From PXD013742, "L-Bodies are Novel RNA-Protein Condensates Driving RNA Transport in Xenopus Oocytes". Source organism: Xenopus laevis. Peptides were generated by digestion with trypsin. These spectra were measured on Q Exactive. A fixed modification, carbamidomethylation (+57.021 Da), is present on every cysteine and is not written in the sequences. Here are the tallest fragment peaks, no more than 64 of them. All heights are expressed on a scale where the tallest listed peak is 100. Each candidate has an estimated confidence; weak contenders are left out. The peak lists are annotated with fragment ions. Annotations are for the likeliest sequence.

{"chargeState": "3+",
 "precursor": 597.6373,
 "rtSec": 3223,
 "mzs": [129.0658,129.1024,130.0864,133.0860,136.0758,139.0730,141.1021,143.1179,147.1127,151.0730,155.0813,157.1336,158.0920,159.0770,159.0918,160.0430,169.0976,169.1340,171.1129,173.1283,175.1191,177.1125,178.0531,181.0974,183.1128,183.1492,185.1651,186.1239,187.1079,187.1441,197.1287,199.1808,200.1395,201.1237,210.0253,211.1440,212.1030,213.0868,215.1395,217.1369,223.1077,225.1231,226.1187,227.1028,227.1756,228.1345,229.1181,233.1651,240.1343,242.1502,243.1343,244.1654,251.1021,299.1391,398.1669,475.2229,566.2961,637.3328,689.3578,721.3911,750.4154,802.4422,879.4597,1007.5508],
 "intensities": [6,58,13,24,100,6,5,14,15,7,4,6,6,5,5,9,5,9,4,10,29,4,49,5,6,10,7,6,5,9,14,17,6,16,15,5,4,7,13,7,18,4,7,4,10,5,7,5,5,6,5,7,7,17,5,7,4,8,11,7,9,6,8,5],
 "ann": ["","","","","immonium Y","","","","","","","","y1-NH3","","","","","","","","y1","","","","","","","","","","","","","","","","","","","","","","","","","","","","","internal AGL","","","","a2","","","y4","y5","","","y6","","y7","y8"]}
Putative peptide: YYTDAGLKELAEYVR, probable
Modifications: none; Mass error: +0.8 ppm; Explained intensity: 27%; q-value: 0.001; Observed mass: 1789.890 Da; Residues the ladder does not order: Y1-L7, E12-V14